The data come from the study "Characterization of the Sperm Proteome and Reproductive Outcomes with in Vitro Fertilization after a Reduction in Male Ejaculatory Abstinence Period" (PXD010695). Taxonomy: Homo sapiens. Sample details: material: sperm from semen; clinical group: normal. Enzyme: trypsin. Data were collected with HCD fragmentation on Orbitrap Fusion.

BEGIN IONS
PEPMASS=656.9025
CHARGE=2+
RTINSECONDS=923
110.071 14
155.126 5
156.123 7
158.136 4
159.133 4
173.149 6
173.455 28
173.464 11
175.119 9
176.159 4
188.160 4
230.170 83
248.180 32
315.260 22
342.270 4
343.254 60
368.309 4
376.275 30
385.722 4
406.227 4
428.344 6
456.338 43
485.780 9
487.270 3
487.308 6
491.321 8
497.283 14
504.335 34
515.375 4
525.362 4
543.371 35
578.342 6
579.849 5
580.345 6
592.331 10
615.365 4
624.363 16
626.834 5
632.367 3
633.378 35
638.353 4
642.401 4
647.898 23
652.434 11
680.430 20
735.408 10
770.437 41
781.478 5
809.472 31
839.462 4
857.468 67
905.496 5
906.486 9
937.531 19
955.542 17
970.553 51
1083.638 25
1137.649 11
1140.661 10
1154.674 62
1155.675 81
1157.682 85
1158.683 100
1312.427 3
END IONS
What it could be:
  [+229.1629]-ILTDHQK[+229.1629], 75%
Precursor neutral mass: 1311.790 Da
Matched peaks: [(230.170, "tag ion"), (857.468, "y5"), (343.254, "b1"), (970.553, "y6"), (456.338, "b2"), (504.335, "y2"), (809.472, "b5"), (376.275, "y1"), (647.898, "parent-H2O²⁺"), (315.260, "a1"), (937.531, "b6"), (624.363, "y3-NH3"), (110.071, "immonium H"), (485.780, "y6²⁺"), (428.344, "a2"), (487.308, "y2-NH3"), (781.478, "a5"), (839.462, "y5-H2O")]